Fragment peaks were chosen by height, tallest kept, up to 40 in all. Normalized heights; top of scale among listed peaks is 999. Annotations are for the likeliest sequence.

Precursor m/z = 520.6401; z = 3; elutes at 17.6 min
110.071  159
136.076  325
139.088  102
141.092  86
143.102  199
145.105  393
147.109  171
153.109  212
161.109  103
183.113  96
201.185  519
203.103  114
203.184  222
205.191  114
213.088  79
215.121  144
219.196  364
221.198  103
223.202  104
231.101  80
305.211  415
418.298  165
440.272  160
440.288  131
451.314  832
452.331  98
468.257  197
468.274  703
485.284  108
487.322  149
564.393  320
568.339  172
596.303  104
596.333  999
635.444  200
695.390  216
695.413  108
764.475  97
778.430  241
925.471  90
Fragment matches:
  451.314 y1 +K[iTRAQ8plex]
  564.393 y2 +L
  635.444 y3 +A
  764.475 y4 +E
  468.274 b1 +[iTRAQ8plex]-Y
  596.333 b2 +Q
  695.413 b3 +V
  925.471 b5 +TE
  778.430 b4-H2O
  440.288 a1
  568.339 a2
  136.076 Imm-Y
  305.211 intact tag
ID: [iTRAQ8plex]-YQVTEALK[iTRAQ8plex]
P(correct): 99%
Mods: an iTRAQ 8-plex tag on the N-terminus and an iTRAQ 8-plex tag on K8
Calculated monoisotopic mass: 1558.9180 Da
Observed mass: 1558.898 Da
Order not fixed by the main ion series: none

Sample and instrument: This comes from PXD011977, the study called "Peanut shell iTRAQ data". The sample derives from Arachis hypogaea. The protease used was trypsin. The spectra were recorded on TripleTOF 5600.